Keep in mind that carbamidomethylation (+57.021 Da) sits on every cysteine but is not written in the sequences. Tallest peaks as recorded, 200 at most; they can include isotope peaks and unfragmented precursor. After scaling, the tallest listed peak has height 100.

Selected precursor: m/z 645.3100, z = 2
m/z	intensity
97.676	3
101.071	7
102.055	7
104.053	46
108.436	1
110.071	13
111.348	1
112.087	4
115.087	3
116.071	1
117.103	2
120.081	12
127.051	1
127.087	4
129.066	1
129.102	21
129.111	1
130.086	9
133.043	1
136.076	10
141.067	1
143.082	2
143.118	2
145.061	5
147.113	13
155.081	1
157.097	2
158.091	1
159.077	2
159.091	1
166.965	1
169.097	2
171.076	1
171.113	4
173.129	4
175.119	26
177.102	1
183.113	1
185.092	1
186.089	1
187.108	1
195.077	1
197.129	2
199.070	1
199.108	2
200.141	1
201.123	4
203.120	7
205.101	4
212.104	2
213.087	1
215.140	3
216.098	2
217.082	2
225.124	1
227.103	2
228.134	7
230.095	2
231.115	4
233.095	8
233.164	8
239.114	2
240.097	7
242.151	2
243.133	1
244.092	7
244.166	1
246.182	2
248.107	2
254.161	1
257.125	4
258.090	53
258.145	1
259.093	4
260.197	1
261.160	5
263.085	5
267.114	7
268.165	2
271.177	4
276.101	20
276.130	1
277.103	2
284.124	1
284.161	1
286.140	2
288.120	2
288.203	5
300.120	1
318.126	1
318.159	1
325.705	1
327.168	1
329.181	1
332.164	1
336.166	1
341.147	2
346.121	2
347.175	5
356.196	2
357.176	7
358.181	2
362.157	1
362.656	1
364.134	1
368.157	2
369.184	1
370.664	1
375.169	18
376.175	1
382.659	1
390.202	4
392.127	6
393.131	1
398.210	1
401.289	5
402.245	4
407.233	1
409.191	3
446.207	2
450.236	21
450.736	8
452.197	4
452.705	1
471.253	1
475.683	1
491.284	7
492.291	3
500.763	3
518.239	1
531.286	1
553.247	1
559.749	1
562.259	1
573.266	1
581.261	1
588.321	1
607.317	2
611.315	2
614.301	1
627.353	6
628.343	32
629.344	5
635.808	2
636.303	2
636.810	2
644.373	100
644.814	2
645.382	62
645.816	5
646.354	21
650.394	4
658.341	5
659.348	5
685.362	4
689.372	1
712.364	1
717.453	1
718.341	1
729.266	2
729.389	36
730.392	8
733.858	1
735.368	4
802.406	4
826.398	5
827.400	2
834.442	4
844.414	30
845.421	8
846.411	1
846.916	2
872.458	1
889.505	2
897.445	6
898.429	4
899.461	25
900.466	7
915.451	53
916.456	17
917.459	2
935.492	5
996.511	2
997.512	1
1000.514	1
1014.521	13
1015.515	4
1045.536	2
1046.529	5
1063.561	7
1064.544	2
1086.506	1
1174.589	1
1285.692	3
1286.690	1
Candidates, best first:
  [Carbamyl]-TMVADTPENLR (99%)
Modified residues: carbamylation on the N-terminus
Formula: C52H88N16O20S
Bonds covered: 10 of 10
Protein match: LIM and SH3 domain protein 1 (LASP1, Q14847)
Location: 63-73
Species: Homo sapiens
Measured neutral mass: 1288.605 Da
Residues whose order the peaks leave open: none
Peak labels:
m/z 175.119: y1
m/z 288.203: y2
m/z 402.245: y3
m/z 531.286: y4
m/z 628.343: y5
m/z 729.389: y6
m/z 844.414: y7
m/z 915.451: y8
m/z 1014.521: y9
m/z 145.061: b1
m/z 276.101: b2
m/z 375.169: b3
m/z 446.207: b4
m/z 158.091: y1-17
m/z 271.177: y2-17
m/z 611.315: y5-17
m/z 712.364: y6-17
m/z 356.196: y6-18^2
m/z 826.398: y7-18
m/z 897.445: y8-18
m/z 898.429: y8-17
m/z 996.511: y9-18
m/z 258.090: b2-18
m/z 248.107: a2
m/z 347.175: a3
m/z 636.303: precursor-18^2
m/z 143.118: internal VA-28
m/z 171.113: internal VA
m/z 199.070: internal DT-18
m/z 199.108: internal TP
m/z 200.141: internal NL-28
m/z 203.120: internal MV-28
m/z 216.098: internal EN-28
m/z 217.082: internal DT
m/z 227.103: internal PE
m/z 228.134: internal NL
m/z 231.115: internal MV
m/z 244.092: internal EN
m/z 286.140: internal VAD
m/z 288.120: internal ADT
m/z 341.147: internal PEN
m/z 357.176: internal ENL
m/z 102.055: imm E
m/z 104.053: imm M
m/z 112.087: imm R-17
m/z 259.093: b2-18 iso1
m/z 277.103: b2 iso1
m/z 358.181: internal ENL iso1
m/z 376.175: b3 iso1
m/z 629.344: y5 iso1
m/z 636.810: precursor-18^2 iso1
m/z 730.392: y6 iso1
m/z 827.400: y7-18 iso1
m/z 845.421: y7 iso1
m/z 916.456: y8 iso1
m/z 917.459: y8 iso2
m/z 997.512: y9-18 iso1

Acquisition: The sample was prepared from Homo sapiens. The sample: material: saphenous vein tissue; clinical group: normal saphenous vein; extract: 4 M guanidine hydrochloride extract. Ions fragmented via HCD.